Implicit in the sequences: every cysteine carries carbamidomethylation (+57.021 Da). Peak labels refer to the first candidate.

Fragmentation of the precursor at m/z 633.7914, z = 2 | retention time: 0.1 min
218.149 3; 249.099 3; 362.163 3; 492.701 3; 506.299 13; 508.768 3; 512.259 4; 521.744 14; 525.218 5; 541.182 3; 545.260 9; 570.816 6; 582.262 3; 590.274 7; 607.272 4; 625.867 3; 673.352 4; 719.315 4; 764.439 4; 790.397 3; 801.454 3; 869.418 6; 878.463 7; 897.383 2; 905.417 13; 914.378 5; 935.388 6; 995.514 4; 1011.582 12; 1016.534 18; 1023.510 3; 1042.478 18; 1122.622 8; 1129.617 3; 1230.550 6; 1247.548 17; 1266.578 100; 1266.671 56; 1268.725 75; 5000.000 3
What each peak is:
| m/z | ion |
|---|---|
| 218.15 | y2 |
| 790.40 | y7 |
| 905.42 | y8 |
| 1042.48 | y9 |
| 521.74 | y9^2 |
| 362.16 | b3 |
| 590.27 | b5 |
| 719.32 | b6 |
| 935.39 | b8 |
| 525.22 | b9^2 |
| 1266.58 | parent |
Candidate peptides: {"SHHDIETDNAK": "near certain"}
Monoisotopic mass: 1265.5636 Da
Precursor error: +3.6 ppm
Matched intensity: 38%
Bond coverage: 7 of 10
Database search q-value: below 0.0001
Neutral mass: 1265.568 Da
Stretches of unproven order: S1-H2, T7-D8, A10-K11
Probable co-eluting peptide: HIHDKPGTHPK/2 at m/z 633.84, with y7 764.44, y9 1016.53, b9 1023.51, y10 1129.62

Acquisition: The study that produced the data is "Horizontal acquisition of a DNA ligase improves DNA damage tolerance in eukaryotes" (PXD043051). The biological material was derived from Adineta vaga. Experimental condition: material: whole animal soluble protein extract. The protease here was trypsin. The instrument was timsTOF Pro.